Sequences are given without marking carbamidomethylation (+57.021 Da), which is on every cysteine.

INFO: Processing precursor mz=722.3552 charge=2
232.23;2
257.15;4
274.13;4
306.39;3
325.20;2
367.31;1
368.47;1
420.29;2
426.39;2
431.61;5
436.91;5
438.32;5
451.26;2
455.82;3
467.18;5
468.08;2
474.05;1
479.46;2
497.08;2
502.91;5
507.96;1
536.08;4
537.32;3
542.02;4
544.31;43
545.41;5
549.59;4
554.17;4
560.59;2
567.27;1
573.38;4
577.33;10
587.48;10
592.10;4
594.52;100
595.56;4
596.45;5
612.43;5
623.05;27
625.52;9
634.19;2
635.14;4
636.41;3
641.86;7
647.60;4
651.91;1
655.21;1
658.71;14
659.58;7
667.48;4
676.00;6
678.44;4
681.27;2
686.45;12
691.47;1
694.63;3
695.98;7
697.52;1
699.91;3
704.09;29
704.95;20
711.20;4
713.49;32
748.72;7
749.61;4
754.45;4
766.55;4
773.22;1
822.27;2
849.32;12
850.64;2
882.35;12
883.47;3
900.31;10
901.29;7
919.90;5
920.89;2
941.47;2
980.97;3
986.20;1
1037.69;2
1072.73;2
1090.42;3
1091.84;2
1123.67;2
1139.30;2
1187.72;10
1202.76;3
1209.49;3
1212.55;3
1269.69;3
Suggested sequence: GAAGPFGTAGP(ox)PGASGR
Probability correct: 0.90
Competing matches: nothing close
Error: +3.9 ppm
Bonds covered: 6 of 16
Precursor neutral mass: 1442.696 Da
Matched peaks: y13 2+ 594.52 | y6 544.31 | precursor-H2O 2+ 713.49 | y14 2+ 623.05 | y15 2+ 658.71 | b11-H2O 882.35 | y13 1187.72 | b11 900.31 | b11 M+1 901.29 | y6 M+1 545.41 | b4 257.15 | b15 1212.55 | b11-H2O M+1 883.47 | b16 1269.69 | y12-H2O 1072.73 | y2 232.23

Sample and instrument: The sample is from Homo sapiens. The sample: strain: BT474; material: isolated integrin-associated adhesion complexes. The instrument used was LTQ FT. Fragment tolerance: 0.5 m/z.